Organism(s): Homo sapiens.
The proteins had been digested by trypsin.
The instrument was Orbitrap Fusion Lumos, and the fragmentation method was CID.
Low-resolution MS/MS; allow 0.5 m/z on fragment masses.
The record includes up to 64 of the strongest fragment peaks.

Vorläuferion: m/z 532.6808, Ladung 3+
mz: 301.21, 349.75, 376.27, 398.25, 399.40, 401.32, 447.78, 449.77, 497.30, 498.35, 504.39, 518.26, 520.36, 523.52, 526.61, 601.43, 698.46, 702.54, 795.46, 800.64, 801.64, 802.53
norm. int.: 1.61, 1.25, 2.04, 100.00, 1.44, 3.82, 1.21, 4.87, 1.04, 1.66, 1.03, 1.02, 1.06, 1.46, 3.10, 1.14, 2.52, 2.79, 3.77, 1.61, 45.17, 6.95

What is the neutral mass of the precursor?
1595.021 Da, calculated as (m/z − 1.00728) × 3.

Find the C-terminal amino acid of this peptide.
Lysine (K)

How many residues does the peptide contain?
The peptide has 10 residues.

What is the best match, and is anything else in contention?
* [TMT6plex]-LFLVVPPPQK[TMT6plex]: 99%

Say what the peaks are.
{"376.27": "y1", "698.46": "y4", "795.46": "y5", "398.25": "y5++", "702.54": "b4", "801.64": "b5", "401.32": "b5++", "449.77": "b6++", "802.53": "b5 M+1"}

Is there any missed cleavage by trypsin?
No missed sites.